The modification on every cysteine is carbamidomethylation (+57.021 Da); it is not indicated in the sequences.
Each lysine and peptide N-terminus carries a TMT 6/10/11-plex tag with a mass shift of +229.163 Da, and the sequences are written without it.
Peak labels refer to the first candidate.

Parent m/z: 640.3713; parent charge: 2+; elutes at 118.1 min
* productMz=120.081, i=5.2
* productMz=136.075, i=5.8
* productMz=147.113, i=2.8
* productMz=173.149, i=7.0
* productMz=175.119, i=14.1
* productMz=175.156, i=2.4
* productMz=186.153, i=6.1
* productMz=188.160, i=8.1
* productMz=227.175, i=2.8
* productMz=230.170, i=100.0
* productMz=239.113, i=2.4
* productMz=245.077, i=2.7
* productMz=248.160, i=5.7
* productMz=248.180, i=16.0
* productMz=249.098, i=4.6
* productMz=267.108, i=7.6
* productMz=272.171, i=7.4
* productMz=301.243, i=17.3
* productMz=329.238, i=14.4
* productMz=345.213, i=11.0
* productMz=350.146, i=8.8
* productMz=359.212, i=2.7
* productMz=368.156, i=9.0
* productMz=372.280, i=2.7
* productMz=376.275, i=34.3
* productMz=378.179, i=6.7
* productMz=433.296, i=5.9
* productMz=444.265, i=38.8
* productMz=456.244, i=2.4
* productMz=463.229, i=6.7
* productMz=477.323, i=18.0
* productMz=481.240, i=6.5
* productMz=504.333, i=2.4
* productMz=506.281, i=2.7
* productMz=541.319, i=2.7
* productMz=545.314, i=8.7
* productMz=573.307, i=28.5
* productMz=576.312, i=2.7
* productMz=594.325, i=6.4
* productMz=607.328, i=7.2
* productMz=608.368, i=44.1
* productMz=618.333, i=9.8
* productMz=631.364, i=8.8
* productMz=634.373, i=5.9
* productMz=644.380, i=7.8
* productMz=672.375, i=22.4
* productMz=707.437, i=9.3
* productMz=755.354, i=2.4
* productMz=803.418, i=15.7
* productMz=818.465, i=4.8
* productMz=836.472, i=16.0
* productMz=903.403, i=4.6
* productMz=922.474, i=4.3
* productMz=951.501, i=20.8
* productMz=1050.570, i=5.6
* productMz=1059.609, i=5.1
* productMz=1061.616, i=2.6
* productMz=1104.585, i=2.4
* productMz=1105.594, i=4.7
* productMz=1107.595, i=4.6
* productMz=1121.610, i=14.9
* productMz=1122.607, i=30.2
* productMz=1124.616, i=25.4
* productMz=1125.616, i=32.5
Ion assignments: 376.28 -> y1 +K, 477.32 -> y2 +T, 608.37 -> y3 +M, 707.44 -> y4 +V, 836.47 -> y5 +E, 951.50 -> y6 +D, 329.24 -> b1 +V, 444.27 -> b2 +D, 573.31 -> b3 +E, 672.38 -> b4 +V, 803.42 -> b5 +M, 345.21 -> y4-18^2, 818.47 -> y5-18, 301.24 -> a1, 545.31 -> a3, 644.38 -> a4, 631.36 -> precursor-18^2, 245.08 -> internal DE, 230.17 -> cleaved tag
Proposed peptides:
- VDEVMTK, firm
Elemental formula: C50[13C]8H100N10[15N]2O17S
Mass error: +1.7 ppm
Matched intensity: 56%
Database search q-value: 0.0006
Organism: Homo sapiens
Order not shown by the fragments: none

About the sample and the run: Sample: Homo sapiens. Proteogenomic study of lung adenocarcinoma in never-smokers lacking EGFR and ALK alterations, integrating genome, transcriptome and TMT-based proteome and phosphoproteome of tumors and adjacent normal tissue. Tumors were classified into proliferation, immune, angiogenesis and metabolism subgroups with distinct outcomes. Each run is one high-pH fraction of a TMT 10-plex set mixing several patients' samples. Conditions of this sample: material: lung tissue; clinical group: never-smoker lung adenocarcinoma without EGFR or ALK alteration; extract: tryptic peptides, high-pH reversed-phase fraction, global proteome; fraction: 10. Protein cleavage by trypsin. The peptide ions were fragmented by HCD; the mass spectrometer was Q Exactive.